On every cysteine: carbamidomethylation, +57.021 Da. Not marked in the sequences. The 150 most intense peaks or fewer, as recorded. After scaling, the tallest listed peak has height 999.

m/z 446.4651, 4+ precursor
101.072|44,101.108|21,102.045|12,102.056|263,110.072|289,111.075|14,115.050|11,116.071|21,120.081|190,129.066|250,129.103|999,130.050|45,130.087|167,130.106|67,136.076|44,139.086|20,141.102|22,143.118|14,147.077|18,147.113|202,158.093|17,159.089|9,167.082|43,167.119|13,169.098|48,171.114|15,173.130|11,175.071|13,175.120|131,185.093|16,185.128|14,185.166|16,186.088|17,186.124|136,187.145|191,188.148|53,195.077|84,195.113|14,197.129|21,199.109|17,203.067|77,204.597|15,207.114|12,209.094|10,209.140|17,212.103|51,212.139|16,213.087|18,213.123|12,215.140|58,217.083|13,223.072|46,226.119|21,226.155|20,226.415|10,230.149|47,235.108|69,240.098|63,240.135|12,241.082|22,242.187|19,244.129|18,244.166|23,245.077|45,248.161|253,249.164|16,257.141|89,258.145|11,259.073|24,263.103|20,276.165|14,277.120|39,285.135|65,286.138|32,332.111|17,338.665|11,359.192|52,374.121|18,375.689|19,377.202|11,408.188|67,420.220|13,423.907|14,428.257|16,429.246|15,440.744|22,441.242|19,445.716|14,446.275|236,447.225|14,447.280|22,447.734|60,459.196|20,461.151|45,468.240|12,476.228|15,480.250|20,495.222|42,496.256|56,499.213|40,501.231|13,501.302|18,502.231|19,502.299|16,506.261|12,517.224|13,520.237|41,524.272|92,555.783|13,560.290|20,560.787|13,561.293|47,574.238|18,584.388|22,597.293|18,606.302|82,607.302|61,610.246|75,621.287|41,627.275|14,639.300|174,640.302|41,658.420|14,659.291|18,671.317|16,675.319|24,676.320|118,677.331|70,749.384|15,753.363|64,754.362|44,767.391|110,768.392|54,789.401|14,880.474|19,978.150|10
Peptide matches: {"EQGKSDEEIKDFETK": "very likely"}
Modified residues: none; Calculated monoisotopic mass: 1781.8319 Da; Share of listed intensity explained: 45%; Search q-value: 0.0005; Organism: Neurospora crassa; Order not shown by the fragments: E1-E8
Ions assigned: y1 +K 147.113, y2 +T 248.161, y3 +E 377.202, y4 +F 524.272, y5 +D 639.300, y6 +K 767.391, y7 +I 880.474, y7++ 440.744, y1-H2O 129.103, y1-NH3 130.087, y2-H2O 230.149, y2-NH3++ 116.071, y3-H2O 359.192, y4-H2O 506.261, y5-H2O 621.287, y6-H2O 749.384, y6-NH3++ 375.689, y8-H2O++ 496.256, b2-H2O 240.098, b2-NH3 241.082, b6-H2O 627.275, a1 102.056, SDE internal 332.111, DEE internal 374.121, SDEE internal 461.151, KDFE internal 520.237, Q immonium 101.072, K immonium 101.108, F immonium 120.081, y1-H2O iso1 130.106, y2 iso1 249.164, y7++ iso1 441.242, y5 iso1 640.302, y6 iso1 768.392

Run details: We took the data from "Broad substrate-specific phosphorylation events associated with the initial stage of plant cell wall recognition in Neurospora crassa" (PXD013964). In terms of species, the sample is from Neurospora crassa. Sample conditions: strain: FGSC 2489; genotype: wild type; medium: Vogel's salts, pre-grown on 2% sucrose; treatment: D-galacturonic acid + L-rhamnose; dose: 1 mM each; time: 2 minute. Enzyme used for proteolysis: trypsin. Instrument = Q Exactive.